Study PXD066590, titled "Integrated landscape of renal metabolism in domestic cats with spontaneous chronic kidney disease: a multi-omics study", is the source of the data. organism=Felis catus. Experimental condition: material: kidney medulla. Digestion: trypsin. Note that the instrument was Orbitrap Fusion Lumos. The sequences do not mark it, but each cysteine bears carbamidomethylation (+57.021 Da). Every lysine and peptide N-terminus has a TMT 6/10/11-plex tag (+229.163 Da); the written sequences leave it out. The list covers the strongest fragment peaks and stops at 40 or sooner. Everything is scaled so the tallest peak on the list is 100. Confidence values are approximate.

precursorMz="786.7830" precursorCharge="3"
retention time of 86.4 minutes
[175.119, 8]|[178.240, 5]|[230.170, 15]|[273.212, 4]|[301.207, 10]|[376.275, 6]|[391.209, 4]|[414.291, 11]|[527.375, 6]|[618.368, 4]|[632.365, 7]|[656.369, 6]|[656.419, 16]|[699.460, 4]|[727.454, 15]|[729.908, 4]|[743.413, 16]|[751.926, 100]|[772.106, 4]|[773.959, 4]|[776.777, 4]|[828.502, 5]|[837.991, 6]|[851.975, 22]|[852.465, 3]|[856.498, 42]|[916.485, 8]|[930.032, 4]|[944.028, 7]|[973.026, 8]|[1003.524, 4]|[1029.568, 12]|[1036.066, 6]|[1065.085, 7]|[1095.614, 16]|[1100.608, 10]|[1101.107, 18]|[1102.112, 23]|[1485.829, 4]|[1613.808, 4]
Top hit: AILEAEPGPRPTLQPSPSIR (prob. 99%)
Mods: only the fixed ones
Theoretical neutral mass: 2357.3270 Da
Bond coverage: 11 of 19
Protein match: Rab-GAP TBC domain-containing protein (TBC1D10A, A0ABI7YQQ4)
Neutral mass: 2357.327 Da
Peak assignments: y1 +R 175.119 | y6 656.369 | y10 1095.614 | y14^2 751.926 | y17^2 +EAE 916.485 | y18^2 +L 973.026 | y19^2 +I 1029.568 | b1 +A 301.207 | b2 +I 414.291 | b3 +L 527.375 | b4 +E 656.419 | b5 +A 727.454 | b6 +E 856.498 | b10^2 632.365 | b16^2 944.028 | b18^2 +PS 1036.066 | y14-NH3^2 743.413 | a1 273.212 | a5 699.460 | a6 828.502 | whole tag 230.170